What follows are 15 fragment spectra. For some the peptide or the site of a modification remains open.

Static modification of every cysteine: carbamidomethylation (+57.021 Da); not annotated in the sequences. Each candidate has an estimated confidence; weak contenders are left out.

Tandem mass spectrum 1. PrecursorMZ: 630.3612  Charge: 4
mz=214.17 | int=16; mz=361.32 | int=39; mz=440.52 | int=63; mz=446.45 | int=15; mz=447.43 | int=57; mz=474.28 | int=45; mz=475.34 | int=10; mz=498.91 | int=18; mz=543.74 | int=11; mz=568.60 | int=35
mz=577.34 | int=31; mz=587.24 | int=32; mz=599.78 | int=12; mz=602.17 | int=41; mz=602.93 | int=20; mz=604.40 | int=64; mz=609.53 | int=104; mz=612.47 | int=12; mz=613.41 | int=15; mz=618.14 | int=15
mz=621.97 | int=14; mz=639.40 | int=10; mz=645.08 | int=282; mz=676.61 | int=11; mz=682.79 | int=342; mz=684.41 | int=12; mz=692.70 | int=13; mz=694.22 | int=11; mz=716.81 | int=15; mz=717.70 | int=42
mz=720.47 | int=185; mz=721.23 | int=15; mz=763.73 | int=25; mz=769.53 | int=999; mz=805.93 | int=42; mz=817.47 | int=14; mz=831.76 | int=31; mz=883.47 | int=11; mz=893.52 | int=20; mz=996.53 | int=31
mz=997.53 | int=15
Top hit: NVFIIGATNRPDIIDPAILRPGR - strong, 90%
Mods: none
Chemical formula: C113H188N34O31
Intensity explained: 70%
Peak assignments: y21 3+ (769.53) | y19 3+ (682.79) | y18 3+ (645.08) | y20 3+ (720.47) | b4 (474.28) | b3 (361.32) | y15 3+ (568.60) | b5 (587.24) | b4 M+1 (475.34)

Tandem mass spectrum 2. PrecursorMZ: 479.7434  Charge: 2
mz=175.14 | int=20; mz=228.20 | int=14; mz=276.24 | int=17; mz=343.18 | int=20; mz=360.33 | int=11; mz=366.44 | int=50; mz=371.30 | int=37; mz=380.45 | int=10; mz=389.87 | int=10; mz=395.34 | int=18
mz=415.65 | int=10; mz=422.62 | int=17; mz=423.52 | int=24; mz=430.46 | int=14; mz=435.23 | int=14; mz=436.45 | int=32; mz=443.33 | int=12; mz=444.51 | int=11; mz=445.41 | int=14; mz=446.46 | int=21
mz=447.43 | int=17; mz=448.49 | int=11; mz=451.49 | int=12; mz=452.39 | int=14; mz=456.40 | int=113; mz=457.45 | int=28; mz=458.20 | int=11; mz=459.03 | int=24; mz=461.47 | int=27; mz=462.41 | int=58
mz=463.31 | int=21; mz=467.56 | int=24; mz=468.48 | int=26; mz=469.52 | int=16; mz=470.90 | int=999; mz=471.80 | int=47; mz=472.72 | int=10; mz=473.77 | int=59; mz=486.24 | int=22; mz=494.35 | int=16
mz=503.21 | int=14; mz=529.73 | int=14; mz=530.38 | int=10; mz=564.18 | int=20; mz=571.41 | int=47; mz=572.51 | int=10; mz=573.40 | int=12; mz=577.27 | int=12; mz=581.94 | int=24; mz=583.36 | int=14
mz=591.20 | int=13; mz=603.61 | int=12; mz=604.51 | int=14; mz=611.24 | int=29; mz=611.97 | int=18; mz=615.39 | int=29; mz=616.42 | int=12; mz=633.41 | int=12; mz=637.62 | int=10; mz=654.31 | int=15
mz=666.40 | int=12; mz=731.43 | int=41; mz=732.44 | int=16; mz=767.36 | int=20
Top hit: QVCDPAIR - moderate, 65%; alternatively other - very weak, 35%
Peak assignments: p-H2O 2+ (470.90) | y4 (456.40) | y6 2+ (366.44) | y5 (571.41) | y6 (731.43) | b3-NH3 (371.30) | y4 M+1 (457.45) | b4-NH3 (486.24) | y1 (175.14) | y6 M+1 (732.44) | y5 M+1 (572.51)

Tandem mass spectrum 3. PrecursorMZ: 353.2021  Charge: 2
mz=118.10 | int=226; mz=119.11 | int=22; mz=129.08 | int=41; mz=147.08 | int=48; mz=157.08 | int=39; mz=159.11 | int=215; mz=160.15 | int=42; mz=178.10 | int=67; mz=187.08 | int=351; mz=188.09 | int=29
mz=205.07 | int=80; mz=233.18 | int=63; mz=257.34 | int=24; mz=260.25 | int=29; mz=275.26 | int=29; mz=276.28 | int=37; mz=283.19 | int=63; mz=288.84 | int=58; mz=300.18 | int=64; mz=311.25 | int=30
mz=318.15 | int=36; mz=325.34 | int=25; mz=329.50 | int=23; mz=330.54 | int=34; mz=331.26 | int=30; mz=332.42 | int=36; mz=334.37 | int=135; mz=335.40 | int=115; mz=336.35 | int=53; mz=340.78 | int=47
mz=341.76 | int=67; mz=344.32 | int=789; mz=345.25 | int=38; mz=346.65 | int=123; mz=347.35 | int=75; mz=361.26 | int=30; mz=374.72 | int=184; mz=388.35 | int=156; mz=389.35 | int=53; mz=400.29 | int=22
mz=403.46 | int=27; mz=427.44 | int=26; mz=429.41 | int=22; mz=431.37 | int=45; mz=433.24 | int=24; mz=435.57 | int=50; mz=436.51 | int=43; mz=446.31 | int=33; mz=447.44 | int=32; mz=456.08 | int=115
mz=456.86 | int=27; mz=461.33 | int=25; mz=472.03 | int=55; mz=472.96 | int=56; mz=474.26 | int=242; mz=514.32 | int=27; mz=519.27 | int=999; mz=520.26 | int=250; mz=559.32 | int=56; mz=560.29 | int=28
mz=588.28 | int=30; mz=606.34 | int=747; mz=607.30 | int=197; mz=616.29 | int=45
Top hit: unassigned

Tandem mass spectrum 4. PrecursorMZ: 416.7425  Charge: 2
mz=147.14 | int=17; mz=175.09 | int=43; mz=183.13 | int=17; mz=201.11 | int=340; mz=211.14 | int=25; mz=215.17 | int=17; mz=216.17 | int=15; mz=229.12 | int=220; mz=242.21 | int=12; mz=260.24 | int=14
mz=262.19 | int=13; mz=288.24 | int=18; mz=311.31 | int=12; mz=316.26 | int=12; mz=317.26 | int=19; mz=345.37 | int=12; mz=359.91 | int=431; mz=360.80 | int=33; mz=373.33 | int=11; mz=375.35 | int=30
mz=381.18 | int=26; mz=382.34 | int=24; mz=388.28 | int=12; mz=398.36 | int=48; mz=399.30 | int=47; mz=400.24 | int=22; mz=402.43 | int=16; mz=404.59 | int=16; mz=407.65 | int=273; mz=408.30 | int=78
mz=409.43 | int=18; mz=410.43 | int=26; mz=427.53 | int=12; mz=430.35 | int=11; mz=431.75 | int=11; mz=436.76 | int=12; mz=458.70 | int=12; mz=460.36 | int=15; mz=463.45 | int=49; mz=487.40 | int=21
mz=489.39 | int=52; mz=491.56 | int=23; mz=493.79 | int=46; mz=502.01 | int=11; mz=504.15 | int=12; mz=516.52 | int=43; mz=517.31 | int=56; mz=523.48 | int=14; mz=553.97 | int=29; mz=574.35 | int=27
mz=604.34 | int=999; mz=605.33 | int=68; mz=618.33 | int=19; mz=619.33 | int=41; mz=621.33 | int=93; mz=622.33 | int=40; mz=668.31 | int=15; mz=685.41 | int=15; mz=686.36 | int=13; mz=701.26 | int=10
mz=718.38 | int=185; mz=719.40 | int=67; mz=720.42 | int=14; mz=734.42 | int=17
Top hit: DISSIGLK - strong, 85%; alternatively other - very weak, 15%
Mods: none
Chemical formula: C36H65N9O13
Intensity explained: 50%
Peak assignments: y6 (604.34) | a2 (201.11) | p-H2O 2+ (407.65) | b2 (229.12) | y6 M+1 (605.33) | y5 (517.31) | b2-H2O (211.14)

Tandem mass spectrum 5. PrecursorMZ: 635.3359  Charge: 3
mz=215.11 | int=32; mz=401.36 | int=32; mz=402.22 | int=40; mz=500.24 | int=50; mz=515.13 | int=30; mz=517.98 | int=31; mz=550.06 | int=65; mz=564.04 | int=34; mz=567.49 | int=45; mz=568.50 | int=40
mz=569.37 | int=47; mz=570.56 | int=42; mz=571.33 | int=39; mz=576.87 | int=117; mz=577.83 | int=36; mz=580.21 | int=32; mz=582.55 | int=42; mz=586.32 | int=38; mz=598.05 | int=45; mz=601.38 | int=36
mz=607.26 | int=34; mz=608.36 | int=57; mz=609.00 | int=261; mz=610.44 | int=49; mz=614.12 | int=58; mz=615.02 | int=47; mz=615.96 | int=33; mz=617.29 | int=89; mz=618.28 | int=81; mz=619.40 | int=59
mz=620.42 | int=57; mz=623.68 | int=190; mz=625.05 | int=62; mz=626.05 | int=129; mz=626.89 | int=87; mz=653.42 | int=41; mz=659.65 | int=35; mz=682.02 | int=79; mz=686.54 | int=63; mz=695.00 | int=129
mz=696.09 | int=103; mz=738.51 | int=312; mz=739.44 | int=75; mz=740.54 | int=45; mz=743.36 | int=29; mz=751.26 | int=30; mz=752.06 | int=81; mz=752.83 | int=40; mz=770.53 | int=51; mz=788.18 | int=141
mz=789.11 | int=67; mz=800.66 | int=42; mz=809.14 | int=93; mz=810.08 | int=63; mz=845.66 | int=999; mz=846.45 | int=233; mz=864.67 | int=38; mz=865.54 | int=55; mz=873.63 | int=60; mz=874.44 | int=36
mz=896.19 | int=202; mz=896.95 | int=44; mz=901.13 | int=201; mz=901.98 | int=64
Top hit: LTDASLGLSLSGKMEEPR - moderate, 70%; alternatively other - very weak, 30%
Peak assignments: y16 2+ (845.66) | y17 2+ (896.19) | y11 2+ (623.68) | y15 2+ (788.18) | b6 (601.38) | b2 (215.11)

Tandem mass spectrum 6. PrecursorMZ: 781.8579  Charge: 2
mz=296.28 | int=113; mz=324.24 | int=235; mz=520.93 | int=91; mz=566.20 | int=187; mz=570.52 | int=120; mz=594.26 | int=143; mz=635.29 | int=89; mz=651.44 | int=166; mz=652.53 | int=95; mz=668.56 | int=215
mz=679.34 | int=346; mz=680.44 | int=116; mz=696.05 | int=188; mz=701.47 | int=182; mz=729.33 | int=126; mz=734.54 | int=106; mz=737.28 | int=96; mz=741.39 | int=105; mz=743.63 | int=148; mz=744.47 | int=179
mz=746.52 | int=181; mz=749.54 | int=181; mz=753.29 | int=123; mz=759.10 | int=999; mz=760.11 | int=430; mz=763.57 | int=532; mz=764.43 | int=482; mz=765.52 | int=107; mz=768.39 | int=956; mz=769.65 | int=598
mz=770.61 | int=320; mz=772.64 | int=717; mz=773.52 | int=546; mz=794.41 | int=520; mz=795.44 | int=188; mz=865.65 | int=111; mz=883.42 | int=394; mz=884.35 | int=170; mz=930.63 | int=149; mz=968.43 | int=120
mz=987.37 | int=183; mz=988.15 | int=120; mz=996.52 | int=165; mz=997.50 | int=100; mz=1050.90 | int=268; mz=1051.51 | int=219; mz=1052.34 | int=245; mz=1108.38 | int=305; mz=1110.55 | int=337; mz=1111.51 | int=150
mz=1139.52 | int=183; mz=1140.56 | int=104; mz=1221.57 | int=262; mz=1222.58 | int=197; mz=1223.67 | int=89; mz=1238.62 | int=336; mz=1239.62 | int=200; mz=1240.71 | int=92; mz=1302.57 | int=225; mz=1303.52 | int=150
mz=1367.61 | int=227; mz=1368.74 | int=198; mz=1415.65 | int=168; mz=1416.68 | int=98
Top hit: not identified

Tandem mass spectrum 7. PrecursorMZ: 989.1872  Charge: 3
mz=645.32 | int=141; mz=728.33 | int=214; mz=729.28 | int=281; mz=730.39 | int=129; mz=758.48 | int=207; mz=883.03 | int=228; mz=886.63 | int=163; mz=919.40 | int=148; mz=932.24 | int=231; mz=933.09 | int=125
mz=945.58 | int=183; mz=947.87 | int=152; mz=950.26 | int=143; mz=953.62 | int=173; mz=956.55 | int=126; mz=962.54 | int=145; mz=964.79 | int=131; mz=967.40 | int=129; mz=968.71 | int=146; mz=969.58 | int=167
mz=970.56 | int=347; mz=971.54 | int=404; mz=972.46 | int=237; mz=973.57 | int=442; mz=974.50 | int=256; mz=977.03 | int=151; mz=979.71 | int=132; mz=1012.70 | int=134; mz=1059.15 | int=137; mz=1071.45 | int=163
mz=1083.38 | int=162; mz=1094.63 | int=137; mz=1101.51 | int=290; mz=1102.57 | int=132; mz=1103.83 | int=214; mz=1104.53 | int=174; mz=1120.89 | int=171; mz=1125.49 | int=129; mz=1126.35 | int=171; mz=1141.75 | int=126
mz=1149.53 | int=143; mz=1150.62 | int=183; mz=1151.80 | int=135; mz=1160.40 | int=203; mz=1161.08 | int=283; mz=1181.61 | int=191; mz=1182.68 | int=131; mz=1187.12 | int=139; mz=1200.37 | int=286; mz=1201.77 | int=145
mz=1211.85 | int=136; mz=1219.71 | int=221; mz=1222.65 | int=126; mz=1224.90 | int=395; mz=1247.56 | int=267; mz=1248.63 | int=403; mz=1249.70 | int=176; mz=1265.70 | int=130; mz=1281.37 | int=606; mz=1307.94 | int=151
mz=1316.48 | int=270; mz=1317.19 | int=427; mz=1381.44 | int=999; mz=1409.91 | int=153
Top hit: no reliable match

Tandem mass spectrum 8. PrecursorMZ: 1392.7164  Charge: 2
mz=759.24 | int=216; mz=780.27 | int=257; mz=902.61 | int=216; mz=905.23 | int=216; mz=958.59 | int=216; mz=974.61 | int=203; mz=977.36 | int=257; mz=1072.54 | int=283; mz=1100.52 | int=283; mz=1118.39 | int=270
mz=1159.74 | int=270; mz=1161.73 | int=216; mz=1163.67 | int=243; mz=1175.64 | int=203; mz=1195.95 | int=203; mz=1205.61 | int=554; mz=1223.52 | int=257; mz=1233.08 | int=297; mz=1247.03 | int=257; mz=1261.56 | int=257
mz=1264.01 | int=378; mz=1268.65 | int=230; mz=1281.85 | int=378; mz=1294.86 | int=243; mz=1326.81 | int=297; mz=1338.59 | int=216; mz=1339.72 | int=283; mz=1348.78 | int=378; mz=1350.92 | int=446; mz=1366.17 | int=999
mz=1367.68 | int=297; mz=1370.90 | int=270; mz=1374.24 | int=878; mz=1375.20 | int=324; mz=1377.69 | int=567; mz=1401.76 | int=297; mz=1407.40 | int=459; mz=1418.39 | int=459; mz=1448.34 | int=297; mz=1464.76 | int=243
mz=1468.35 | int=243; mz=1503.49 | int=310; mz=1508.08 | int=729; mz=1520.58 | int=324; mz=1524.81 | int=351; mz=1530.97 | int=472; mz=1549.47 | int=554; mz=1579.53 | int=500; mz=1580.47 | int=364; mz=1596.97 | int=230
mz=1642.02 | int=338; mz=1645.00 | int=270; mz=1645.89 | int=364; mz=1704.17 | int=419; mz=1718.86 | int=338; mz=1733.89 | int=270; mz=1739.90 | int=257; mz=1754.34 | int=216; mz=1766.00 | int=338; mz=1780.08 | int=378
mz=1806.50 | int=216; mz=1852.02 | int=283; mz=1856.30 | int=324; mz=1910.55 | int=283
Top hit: not identified

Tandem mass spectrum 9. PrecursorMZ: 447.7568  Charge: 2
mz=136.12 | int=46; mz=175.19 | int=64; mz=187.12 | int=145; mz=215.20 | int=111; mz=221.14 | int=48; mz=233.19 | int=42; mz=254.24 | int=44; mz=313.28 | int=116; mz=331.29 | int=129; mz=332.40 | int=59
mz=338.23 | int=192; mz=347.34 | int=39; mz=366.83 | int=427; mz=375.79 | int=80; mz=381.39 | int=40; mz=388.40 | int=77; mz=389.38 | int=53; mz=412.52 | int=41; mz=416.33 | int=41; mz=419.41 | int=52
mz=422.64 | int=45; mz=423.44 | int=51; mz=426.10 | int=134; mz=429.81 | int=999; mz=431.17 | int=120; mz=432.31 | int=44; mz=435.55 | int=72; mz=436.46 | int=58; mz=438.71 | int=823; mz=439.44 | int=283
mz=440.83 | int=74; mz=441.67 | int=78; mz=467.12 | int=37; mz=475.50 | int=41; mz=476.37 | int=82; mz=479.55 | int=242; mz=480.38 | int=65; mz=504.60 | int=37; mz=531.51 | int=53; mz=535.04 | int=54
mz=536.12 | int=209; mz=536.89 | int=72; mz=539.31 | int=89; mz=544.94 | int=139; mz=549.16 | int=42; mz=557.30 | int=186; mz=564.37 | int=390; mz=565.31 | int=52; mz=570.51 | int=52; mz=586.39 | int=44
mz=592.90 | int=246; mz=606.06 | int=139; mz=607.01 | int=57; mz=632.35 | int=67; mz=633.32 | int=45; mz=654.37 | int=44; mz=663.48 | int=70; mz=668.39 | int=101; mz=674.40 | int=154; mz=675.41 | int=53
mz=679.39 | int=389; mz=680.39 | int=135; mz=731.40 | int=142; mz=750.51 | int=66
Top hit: GSSVILYR - strong, 85%; alternatively other - very weak, 15%
Mods: none
Chemical formula: C40H67N11O12
Intensity explained: 33%
Peak assignments: p-H2O 2+ (438.71) | y6-H2O 2+ (366.83) | y4 (564.37) | y2 (338.23) | b6 (557.30) | b4 (331.29) | b4-H2O (313.28) | b6-H2O (539.31) | y6 2+ (375.79) | y5 (663.48) | y6 (750.51) | y1 (175.19) | y4 M+1 (565.31) | immonium Y (136.12)

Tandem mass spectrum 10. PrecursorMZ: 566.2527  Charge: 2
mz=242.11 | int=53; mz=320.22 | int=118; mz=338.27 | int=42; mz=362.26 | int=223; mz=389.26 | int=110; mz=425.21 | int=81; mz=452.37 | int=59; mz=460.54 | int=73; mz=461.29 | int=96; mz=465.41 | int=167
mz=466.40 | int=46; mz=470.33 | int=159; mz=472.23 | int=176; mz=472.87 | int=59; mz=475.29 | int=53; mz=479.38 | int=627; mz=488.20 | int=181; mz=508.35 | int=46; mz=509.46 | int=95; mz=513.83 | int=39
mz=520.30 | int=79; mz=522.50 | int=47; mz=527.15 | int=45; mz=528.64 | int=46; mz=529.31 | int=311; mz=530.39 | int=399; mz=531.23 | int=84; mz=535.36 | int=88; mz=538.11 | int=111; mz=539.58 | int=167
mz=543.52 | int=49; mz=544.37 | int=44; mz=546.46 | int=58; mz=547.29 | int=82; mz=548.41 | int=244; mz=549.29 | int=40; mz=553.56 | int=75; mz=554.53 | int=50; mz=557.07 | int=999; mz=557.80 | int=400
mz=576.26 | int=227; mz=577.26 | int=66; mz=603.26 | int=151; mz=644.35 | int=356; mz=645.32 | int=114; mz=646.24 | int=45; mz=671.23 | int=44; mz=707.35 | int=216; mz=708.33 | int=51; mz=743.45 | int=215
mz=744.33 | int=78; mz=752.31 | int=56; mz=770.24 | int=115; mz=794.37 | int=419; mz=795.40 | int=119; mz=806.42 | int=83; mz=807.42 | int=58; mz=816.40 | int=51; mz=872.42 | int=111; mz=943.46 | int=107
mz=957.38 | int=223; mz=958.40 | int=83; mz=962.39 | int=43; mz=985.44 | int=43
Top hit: unassigned

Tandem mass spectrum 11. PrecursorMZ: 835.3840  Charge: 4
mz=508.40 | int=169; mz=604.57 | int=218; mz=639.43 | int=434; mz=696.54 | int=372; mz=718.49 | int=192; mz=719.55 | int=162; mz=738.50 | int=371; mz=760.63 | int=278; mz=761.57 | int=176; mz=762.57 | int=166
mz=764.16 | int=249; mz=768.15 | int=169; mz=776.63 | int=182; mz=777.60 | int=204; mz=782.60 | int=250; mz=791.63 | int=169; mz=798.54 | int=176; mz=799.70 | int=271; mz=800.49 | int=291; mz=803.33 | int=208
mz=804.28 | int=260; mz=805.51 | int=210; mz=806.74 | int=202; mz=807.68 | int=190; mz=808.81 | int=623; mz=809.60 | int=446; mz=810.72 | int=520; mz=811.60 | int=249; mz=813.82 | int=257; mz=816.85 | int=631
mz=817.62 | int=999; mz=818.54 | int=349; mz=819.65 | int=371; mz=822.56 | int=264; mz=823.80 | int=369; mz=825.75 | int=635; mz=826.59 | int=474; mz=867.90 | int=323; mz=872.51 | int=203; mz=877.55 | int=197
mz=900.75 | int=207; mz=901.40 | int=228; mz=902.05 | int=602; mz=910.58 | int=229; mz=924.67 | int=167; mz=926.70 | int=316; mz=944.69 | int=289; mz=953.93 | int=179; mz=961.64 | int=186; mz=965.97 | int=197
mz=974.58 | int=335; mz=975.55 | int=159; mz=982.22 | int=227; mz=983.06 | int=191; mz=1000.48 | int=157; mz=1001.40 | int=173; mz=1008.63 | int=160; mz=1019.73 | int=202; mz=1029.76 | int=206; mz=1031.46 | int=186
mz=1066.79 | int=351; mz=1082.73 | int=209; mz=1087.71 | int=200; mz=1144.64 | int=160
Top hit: unidentified

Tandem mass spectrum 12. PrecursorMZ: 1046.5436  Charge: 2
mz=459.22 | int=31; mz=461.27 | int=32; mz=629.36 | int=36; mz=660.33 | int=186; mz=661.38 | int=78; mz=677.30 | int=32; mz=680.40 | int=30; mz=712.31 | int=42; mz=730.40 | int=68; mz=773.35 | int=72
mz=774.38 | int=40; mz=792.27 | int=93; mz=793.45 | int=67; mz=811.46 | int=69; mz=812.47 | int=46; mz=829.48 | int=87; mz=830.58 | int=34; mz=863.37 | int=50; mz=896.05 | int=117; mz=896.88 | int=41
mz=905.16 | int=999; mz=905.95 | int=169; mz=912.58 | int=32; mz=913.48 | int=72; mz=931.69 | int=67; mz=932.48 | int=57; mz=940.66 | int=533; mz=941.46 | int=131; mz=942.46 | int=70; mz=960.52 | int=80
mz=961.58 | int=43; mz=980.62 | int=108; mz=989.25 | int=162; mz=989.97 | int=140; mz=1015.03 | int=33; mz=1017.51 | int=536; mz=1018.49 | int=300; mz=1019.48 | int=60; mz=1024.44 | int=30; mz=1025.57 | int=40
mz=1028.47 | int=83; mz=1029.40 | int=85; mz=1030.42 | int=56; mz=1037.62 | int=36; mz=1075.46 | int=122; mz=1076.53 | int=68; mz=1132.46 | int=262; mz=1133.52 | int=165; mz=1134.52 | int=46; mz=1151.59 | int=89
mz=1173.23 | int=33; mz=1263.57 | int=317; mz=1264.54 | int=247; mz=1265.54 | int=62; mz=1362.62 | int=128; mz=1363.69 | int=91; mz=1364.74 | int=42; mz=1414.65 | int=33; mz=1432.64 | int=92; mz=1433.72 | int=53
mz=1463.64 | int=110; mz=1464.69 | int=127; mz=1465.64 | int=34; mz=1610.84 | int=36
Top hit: no confident match

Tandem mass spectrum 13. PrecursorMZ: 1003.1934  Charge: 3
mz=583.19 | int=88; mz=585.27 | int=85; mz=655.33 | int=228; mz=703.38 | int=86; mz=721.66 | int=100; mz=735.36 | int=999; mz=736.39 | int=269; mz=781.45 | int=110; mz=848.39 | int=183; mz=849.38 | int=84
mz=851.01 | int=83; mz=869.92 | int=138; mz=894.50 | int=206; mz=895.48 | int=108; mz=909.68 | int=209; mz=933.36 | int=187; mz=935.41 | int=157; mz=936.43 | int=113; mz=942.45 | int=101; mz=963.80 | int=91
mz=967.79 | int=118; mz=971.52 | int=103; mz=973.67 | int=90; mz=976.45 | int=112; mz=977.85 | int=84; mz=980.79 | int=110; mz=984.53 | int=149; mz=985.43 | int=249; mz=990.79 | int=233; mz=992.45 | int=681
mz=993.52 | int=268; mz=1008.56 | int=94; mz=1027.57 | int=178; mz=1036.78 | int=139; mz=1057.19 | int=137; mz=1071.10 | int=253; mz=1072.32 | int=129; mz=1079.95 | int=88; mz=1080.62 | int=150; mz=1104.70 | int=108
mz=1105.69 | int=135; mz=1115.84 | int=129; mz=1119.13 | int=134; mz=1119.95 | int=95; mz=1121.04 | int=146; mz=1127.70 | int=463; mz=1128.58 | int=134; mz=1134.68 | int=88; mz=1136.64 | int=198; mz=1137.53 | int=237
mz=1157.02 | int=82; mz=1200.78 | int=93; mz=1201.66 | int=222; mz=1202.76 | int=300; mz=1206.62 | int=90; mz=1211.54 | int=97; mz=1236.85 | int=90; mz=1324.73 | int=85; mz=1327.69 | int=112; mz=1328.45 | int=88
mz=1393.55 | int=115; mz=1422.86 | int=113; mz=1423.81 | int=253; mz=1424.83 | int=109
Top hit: no reliable match

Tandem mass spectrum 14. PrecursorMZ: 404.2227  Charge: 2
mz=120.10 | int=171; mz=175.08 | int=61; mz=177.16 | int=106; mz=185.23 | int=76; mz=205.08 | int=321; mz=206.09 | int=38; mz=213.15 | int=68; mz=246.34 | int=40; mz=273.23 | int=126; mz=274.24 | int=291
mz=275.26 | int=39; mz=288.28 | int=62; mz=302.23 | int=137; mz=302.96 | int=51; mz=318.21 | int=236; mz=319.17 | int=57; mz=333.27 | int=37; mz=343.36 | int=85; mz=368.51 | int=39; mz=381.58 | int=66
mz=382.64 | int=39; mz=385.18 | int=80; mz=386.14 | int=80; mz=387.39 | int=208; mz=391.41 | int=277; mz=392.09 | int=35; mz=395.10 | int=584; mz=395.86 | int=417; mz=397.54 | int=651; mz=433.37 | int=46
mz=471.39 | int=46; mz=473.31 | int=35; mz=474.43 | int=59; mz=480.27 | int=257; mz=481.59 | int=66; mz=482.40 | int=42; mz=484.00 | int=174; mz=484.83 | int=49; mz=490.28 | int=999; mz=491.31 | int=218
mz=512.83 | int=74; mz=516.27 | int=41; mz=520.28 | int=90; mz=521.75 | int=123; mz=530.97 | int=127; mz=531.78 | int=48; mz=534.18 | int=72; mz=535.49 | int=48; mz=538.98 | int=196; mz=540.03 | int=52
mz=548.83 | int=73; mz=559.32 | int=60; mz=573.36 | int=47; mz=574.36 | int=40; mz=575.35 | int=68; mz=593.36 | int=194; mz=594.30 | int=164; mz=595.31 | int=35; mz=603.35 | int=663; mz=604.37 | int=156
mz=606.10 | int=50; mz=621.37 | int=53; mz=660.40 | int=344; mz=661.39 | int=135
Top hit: FGLSEVR - moderate, 80%; alternatively other - very weak, 20%
Peak assignments: y4 (490.28) | y5 (603.35) | p-H2O 2+ (395.10) | y6 (660.40) | b2 (205.08) | y2 (274.24) | b3 (318.21) | y4 M+1 (491.31) | y5 M+1 (604.37) | y5 2+ (302.23) | y6 M+1 (661.39) | a2 (177.16) | y3-NH3 (386.14) | b5 (534.18) | y1 (175.08) | b5-H2O (516.27) | y4-NH3 (473.31)

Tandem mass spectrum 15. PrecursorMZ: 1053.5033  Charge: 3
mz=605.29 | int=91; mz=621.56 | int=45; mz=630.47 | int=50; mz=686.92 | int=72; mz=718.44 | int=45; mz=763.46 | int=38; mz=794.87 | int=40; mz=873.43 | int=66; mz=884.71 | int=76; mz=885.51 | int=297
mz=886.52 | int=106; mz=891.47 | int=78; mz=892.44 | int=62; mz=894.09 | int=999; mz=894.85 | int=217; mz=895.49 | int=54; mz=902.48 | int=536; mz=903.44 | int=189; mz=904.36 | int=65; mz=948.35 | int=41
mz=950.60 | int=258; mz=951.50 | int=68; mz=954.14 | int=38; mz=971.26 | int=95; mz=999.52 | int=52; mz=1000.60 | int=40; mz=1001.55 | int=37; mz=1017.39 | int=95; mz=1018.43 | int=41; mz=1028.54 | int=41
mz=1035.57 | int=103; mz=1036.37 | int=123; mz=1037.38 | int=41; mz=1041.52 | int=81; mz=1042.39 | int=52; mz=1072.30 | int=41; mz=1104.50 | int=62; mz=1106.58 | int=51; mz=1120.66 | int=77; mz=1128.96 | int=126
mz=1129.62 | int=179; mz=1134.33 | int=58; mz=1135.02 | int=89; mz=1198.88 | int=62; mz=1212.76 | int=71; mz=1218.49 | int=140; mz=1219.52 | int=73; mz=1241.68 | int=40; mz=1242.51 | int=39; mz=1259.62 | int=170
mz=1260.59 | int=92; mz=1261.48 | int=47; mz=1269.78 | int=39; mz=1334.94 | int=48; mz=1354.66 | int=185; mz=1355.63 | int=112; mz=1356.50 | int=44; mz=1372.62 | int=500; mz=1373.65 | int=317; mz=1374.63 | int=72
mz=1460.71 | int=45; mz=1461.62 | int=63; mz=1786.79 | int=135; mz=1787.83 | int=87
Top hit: none found

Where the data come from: organism=Magallana gigas. Proteins were subjected to digestion with trypsin. Fragments were measured at unit resolution, so match them within 0.5 m/z.